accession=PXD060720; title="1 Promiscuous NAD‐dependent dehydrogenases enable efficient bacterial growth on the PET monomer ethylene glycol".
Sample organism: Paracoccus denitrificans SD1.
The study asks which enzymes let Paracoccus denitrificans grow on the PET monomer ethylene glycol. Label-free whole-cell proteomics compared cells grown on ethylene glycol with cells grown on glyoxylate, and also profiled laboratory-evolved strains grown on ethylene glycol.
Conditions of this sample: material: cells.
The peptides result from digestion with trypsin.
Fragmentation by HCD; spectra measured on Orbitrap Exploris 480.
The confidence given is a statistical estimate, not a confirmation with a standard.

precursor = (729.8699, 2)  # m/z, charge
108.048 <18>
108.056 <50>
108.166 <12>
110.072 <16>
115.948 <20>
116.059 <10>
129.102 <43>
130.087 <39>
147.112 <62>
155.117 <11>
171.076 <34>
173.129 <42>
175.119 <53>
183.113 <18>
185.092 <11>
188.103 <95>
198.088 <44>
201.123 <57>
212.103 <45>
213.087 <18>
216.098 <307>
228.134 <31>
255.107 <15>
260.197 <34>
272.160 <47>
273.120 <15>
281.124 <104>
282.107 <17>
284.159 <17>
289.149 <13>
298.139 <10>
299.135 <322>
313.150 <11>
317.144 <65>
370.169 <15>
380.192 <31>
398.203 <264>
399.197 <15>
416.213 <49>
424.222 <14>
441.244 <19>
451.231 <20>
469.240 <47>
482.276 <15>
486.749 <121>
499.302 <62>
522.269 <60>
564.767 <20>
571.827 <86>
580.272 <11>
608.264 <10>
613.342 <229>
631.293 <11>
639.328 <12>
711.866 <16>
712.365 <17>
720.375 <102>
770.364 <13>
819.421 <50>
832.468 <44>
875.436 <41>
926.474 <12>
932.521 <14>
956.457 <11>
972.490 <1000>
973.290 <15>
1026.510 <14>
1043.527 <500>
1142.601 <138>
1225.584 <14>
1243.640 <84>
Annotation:
y1 +R 175.119
y4 +PQV 499.302
y5 +N 613.342
y7 +FD 875.436
y8 +P 972.490
y8²⁺ 486.749
y9 +A 1043.527
y9²⁺ 522.269
y10 +V 1142.601
y11 +T 1243.640
b2 +NT 216.098
b3 +T 317.144
b4 +V 416.213
y4-NH3 482.276
y9-NH3 1026.510
b2-H2O 198.088
b3-H2O 299.135
b4-H2O 398.203
b5-H2O 469.240
a2 188.103
a3 289.149
internal TV-CO 173.129
internal TV-H2O 183.113
internal TV 201.123
internal NP 212.103
internal QV 228.134
internal TVA 272.160
Candidates:
  NTTVAPFDNPQVR 99%
Modified residues: none | Elemental formula: C63H99N19O21 | Precursor error: -0.7 ppm | Explained intensity: 77% | Bonds covered: 8 of 12 | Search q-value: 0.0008 | Protein: Extracellular solute-binding protein, family 5 (Pden_1671, A1B2M4) | Taxon: Paracoccus denitrificans | Observed mass: 1457.725 Da | Cleavage: one end was not made by the enzyme